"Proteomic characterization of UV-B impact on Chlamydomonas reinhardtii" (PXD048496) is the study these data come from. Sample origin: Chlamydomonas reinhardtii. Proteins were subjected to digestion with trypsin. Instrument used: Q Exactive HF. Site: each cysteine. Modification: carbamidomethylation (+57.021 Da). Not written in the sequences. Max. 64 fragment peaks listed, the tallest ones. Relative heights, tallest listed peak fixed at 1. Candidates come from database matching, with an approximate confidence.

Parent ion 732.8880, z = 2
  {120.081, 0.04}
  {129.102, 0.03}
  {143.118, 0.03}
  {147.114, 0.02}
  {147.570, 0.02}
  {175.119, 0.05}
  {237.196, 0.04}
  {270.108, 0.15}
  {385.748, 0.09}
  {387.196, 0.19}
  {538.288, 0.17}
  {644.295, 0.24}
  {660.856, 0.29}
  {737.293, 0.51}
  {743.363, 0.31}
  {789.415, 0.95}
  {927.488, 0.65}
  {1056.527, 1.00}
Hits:
* [-17.0265]-QALLEALVQEPDR | firm
Modified residues: cyclisation to pyroglutamate on the N-terminus; Theoretical neutral mass: 1463.7620 Da; Cleavages seen: 6 of 12; Order not shown by the fragments: Q1-L4, A6-L7, Q9-E10, P11-D12
Ions assigned:
ion	m/z
y1	175.119
y3	387.196
b5	538.288
y5	644.295
y6	743.363
y8	927.488
y9	1056.527